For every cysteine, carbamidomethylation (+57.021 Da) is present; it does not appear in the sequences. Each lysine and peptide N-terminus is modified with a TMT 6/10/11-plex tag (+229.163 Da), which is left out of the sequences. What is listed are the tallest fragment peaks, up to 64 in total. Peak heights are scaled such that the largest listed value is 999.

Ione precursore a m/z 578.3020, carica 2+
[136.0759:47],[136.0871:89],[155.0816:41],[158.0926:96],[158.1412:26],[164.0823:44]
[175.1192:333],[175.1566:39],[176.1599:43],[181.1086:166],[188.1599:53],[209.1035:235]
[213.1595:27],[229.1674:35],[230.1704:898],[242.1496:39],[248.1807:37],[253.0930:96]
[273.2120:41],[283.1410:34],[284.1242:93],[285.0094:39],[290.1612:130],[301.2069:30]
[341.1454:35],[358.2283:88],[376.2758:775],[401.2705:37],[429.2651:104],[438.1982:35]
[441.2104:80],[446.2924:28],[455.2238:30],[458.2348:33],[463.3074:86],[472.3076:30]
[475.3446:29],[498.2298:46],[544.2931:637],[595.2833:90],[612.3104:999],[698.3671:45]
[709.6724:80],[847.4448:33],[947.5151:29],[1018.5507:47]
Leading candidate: AGADPGPGER, firm, 99%
Mods: only the fixed ones | Precursor mass error: +1.0 ppm | Intensity explained: 62% | Bonds covered: 6 of 9 | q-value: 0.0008 | From protein: Protein phosphatase 1 regulatory subunit 12C (Ppp1r12c, Q3UMT1) | Residues: 35-44 | Protein's organism: Mus musculus | Residues the ladder does not order: P5-G6, P7-E9
Fragment annotation:
155.0816: internal PG
158.0926: y(1)-NH3+
175.1192: y(1)+
230.1704: intact tag
273.2120: a(1)+
284.1242: internal ADP
301.2069: b(1)+
341.1454: internal GADP
358.2283: b(2)+
401.2705: a(3)+
429.2651: b(3)+
438.1982: internal PGPGE
441.2104: y(4)-NH3+
458.2348: y(4)+
498.2298: y(5)-NH3+
544.2931: b(4)+
595.2833: y(6)-NH3+
612.3104: y(6)+
698.3671: b(6)+

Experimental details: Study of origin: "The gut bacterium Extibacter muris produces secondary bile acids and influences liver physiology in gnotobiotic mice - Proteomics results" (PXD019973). Source species: Mus musculus. Sample details: material: liver. The peptides come from proteins digested with trypsin. The peptides were measured on Q Exactive HF.